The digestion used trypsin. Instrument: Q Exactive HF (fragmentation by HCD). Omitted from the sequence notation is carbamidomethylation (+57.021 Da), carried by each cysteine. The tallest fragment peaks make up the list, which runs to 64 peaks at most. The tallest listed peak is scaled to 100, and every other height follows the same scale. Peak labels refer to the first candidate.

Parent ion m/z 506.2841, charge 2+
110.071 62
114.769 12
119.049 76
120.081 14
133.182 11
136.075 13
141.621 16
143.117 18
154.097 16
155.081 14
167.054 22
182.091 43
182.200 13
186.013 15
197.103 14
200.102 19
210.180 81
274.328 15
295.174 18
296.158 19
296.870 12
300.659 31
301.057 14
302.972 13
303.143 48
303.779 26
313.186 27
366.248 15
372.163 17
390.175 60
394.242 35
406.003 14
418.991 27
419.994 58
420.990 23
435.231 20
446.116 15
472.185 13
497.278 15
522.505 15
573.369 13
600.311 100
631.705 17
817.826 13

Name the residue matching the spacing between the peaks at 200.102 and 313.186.
Delta = 113.084; match: leucine or isoleucine (L/I) (residue mass 113.084).

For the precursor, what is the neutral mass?
1010.554 Da. Working: subtract the proton mass 1.00728 from the m/z, then multiply by 2.

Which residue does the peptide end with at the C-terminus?
Phenylalanine, i.e. F.

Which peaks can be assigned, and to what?
600.311 → y5
110.071 → Imm-H
390.175 → y3
303.143 → y2
182.091 → b2-H2O
394.242 → b4-H2O
300.659 → y5(2+)
313.186 → b3
435.231 → PISH internal
296.158 → b3-NH3
200.102 → b2
295.174 → b3-H2O
372.163 → y3-H2O
497.278 → prec-H2O(2+)
120.081 → Imm-F

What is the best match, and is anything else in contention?
* QALVPISHF, probability 0.99

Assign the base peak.
What appears at m/z 600.311 is y5, namely the last 5 residues (PISHF), charge 1+.

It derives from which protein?
Scavenger receptor cysteine-rich type 1 protein M130-like (LOC116306028, A0A6P8IWY9, Actinia tenebrosa), residues 972 to 980; it is shared, with other genes numbering 5.

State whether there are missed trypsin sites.
None.

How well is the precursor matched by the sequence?
With a calculated m/z of 506.2847, the error comes to -1.3 ppm.